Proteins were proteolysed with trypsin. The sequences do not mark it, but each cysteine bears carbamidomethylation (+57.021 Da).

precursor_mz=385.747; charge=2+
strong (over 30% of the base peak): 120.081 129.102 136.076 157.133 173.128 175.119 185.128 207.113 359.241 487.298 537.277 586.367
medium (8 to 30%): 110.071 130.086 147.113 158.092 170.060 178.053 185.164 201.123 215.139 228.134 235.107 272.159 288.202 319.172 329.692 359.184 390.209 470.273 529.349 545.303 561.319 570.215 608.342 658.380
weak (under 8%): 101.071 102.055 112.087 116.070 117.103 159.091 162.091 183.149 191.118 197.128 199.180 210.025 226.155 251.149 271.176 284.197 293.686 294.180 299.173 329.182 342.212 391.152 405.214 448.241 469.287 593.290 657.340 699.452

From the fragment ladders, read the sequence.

Precursor m/z 385.747, charge 2+, neutral mass 769.479 Da.

With water plus a proton (19.018) as the starting point, the y ladder from the C-terminus reads:
y1 175.119: +156.101 = R
y2 288.202: +113.083 = L/I
y3 359.241: +71.039 = A
y4 487.298: +128.057 = Q
y5 586.367: +99.069 = V
y6 699.452: +113.085 = L/I
Subtracting the last y ion from MH+: 71.03 = A

b ions: N-terminus first, starting mass one proton (1.007):
b2 185.128: +184.121 = a mass that would fit A + L/I
b3 284.197: +99.069 = V

Assigned peptide ALVQALR, theoretical mass 769.481 Da. The ladders do not distinguish L from I.

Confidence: secure, 99%
Ions assigned:
586.367  y5
157.133  a2
487.298  y4
175.119  y1
185.128  b2
359.241  y3
158.092  y1-NH3
470.273  y4-NH3
288.202  y2
469.287  y4-H2O
101.071  imm. Q
293.686  y5++
271.176  y2-NH3
299.173  internal VQA
342.212  y3-NH3
112.087  imm. R-NH3
284.197  b3
699.452  y6